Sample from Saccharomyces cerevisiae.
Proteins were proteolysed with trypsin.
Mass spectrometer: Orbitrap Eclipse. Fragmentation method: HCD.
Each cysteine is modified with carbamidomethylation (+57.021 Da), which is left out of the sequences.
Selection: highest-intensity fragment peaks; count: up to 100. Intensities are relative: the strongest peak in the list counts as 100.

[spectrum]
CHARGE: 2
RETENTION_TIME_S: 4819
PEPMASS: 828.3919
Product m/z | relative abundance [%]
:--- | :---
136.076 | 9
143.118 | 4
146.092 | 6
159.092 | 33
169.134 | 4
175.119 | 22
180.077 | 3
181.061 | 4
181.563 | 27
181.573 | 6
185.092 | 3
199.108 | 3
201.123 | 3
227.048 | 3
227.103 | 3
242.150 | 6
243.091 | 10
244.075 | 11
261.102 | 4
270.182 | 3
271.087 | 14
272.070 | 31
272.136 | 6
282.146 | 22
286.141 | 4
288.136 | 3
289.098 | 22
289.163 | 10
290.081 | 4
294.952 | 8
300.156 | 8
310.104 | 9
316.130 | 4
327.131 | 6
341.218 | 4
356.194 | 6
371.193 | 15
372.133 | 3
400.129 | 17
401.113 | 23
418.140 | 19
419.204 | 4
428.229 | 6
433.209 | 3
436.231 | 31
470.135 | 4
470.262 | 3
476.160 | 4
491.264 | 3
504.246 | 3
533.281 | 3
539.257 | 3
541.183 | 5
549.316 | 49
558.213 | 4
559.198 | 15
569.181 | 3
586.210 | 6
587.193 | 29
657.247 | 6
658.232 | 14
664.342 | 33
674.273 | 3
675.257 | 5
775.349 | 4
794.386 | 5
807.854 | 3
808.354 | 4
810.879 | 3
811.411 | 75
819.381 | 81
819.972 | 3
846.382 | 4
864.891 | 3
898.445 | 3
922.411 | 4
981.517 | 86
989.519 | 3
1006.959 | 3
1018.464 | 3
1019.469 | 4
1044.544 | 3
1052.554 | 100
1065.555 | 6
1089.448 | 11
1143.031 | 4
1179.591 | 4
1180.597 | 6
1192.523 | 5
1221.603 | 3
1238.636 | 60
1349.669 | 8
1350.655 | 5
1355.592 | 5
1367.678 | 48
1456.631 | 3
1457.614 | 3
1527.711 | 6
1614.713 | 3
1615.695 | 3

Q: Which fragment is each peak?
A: 1052.554 (y(8)), 981.517 (y(7)), 819.381 (precursor-H2O++), 811.411 (y(6)), 1238.636 (y(9)), 549.316 (y(4)), 1367.678 (y(10)), 664.342 (y(5)), 159.092 (W immonium), 436.231 (y(3)), 272.070 (b(2)-NH3), 587.193 (b(4)-NH3), 401.113 (b(3)-NH3), 175.119 (y(1)), 289.098 (b(2)), 418.140 (b(3)), 400.129 (b(3)-H2O), 658.232 (b(5)-NH3), 271.087 (b(2)-H2O), 1089.448 (b(8)-H2O), 289.163 (y(2)), 1349.669 (y(10)-H2O), 586.210 (b(4)-H2O), 1527.711 (y(11)), 657.247 (b(5)-H2O), 242.150 (AK[Acetyl] internal), 272.136 (y(2)-NH3), 428.229 (WAK[Acetyl] internal), 1350.655 (y(10)-NH3), 794.386 (y(6)-NH3), 675.257 (b(5)), 316.130 (EW internal), 290.081 (CE internal), 476.160 (CEW internal), 143.118 (K(ac) immonium), 419.204 (y(3)-NH3), 261.102 (a(2)), 433.209 (K[Acetyl]FD internal), 288.136 (EW-CO internal), 491.264 (y(7)++), 504.246 (AK[Acetyl]FD internal), 1221.603 (y(9)-NH3)

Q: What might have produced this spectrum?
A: QCEWAK[Acetyl]FDIFNR
Assignment confidence: high
Other contenders: nothing close